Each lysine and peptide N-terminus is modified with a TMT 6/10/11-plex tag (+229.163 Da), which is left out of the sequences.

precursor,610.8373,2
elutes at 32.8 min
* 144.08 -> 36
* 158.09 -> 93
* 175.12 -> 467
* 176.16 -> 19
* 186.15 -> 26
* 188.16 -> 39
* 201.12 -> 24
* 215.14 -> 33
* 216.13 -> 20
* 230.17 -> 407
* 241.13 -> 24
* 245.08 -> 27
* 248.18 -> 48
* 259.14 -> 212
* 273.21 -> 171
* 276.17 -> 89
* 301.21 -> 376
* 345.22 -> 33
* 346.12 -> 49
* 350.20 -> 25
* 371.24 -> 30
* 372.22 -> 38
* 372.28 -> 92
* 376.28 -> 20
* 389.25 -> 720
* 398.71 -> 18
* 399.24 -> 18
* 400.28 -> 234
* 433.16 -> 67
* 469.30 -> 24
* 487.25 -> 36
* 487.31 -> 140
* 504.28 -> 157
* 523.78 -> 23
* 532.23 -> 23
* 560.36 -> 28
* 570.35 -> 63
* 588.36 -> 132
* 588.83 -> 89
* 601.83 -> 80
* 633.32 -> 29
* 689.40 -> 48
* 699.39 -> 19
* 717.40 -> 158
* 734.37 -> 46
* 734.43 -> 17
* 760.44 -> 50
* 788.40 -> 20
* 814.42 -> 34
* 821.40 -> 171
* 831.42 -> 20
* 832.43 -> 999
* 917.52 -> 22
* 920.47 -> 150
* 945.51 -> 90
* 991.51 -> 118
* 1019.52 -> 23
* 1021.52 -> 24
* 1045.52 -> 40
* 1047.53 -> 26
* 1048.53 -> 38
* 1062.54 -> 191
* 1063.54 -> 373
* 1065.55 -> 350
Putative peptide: AVSTEDITR
Match confidence: confident
Mods: only the fixed ones
Formula: C48[13C]4H90N13[15N]O19
Matched intensity: 76%
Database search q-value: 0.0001
Precursor neutral mass: 1219.660 Da
Ion assignments: y1-NH3 (158.09) | y1 (175.12) | int IT (215.14) | intact tag (230.17) | int ED (245.08) | y2-NH3 (259.14) | a1 (273.21) | y2 (276.17) | b1 (301.21) | int TED (346.12) | y3-H2O (371.24) | y3-NH3 (372.22) | a2 (372.28) | y3 (389.25) | b2 (400.28) | int STED (433.16) | b3-H2O (469.30) | y4-NH3 (487.25) | b3 (487.31) | y4 (504.28) | a4 (560.36) | b4-H2O (570.35) | b4 (588.36) | prec-H2O++ (601.83) | y5 (633.32) | a5 (689.40) | b5-H2O (699.39) | b5 (717.40) | y6 (734.37) | b6-H2O (814.42) | y7 (821.40) | b6 (832.43) | a7 (917.52) | y8 (920.47) | b7 (945.51)

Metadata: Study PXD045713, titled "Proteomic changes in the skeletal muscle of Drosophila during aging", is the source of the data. Species: Drosophila melanogaster. Conditions of this sample: run type: fraction series; strain: w1118; material: thorax (skeletal muscle), male; mixed conditions: age 1 week and 8 weeks; fraction: 6. Protein cleavage by trypsin. Run on Orbitrap Fusion, fragmented with HCD.